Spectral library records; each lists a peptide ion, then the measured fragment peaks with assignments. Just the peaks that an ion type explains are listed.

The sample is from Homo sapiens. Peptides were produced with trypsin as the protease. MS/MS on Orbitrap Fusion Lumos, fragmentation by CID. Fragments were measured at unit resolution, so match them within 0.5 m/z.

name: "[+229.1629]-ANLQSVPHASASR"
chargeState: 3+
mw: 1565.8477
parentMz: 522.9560
mzs: [314.9, 328.8, 354.2, 363.2, 372.3, 412.7, 415.2, 420.2, 491.2, 500.4, 528.4, 538.7, 574.3, 628.3, 656.4, 725.3, 824.4, 842.5]
intensities: [134, 92, 78, 896, 123, 96, 80, 85, 416, 57, 58, 52, 52, 84, 84, 1000, 72, 353]
ion: ["y6^2", "b4^2", "y7-18^2", "y7^2", "b5^2", "y8^2 or b6-18^2", "b2", "y4", "y5", "a3", "b3", "b8^2", "b9^2", "y6", "b4", "y7", "y8", "b6"]
Probability correct: 99%

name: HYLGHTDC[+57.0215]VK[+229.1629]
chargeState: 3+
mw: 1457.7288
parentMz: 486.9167
mzs: [273.1, 301.1, 355.3, 376.3, 377.2, 412.7, 475.4, 481.2, 580.1, 608.2, 635.3, 636.3, 661.8, 750.4]
intensities: [70, 197, 110, 280, 64, 241, 249, 1000, 477, 68, 290, 79, 525, 91]
ion: ["a2", "b2", "b6^2", "y1", "y1 iso1", "b7^2", "y2", "precursor-18^3", "y8^2", "b5", "y3", "y3 iso1", "y9^2", "y4"]
Probability correct: 99%

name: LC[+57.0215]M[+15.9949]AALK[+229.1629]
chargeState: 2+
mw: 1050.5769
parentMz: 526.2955
mzs: [257.0, 274.1, 376.2, 377.2, 389.8, 421.2, 464.2, 469.7, 489.3, 490.3, 492.2, 517.3, 535.2, 560.4, 563.3, 631.4, 676.2, 677.2, 778.4]
intensities: [45, 222, 1000, 68, 139, 104, 49, 214, 761, 61, 214, 261, 52, 385, 449, 411, 510, 64, 431]
ion: ["b2-17", "b2", "y1", "y1 iso1", "y5^2", "b3", "a4", "y6^2", "y2", "y2 iso1", "b4", "precursor-18^2", "a5", "y3", "b5", "y4", "b6", "b6 iso1", "y5"]
Probability correct: 99%

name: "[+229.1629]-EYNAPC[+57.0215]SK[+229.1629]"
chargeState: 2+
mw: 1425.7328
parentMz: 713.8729
mzs: [331.2, 359.2, 376.2, 463.3, 494.3, 522.2, 608.3, 623.4, 636.3, 637.4, 705.3, 707.3, 720.4, 721.3, 791.4, 792.4, 888.5, 905.5, 964.4, 1051.5]
intensities: [192, 384, 150, 231, 86, 284, 93, 149, 1000, 98, 891, 424, 617, 103, 476, 70, 68, 376, 73, 83]
ion: ["a1", "b1", "y1", "y2", "a2", "b2", "a3", "y3", "b3", "b3 iso1", "precursor-18^2", "b4", "y4", "y4 iso1", "y5", "y5 iso1", "y6-17", "y6", "b6", "b7"]
Probability correct: 99%